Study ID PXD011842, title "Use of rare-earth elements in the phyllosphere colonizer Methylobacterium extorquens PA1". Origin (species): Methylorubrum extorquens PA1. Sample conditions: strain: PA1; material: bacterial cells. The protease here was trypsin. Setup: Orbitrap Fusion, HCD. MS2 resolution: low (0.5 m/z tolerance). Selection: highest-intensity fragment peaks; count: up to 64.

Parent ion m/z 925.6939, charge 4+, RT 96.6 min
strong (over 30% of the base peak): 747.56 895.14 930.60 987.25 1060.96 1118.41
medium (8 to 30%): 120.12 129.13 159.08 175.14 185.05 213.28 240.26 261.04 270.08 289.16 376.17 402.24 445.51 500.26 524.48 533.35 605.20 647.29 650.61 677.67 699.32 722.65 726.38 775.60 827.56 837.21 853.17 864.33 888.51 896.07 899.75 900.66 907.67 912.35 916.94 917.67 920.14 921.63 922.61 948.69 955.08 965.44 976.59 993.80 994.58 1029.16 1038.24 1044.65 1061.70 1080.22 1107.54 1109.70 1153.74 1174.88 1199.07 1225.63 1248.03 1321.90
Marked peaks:
immonium F 120.12
immonium W 159.08
y1 175.14
y7 827.56
b14²⁺ or y22-H2O³⁺ 864.33
y15²⁺ 895.14
y16²⁺ 930.60
y17²⁺ 987.25
y18²⁺ 1060.96
y19²⁺ 1118.41
y20²⁺ 1174.88
y10 1225.63
y21²⁺ 1248.03
Candidates, best first:
* EKWTFQQSGLFLDFLAGNQTYHC[Carbamidomethyl]TPWGNPTR [90%]
Modifications: carbamidomethylation on C23
Bonds covered: 10 of 30
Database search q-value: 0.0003
Protein's organism: Methylorubrum extorquens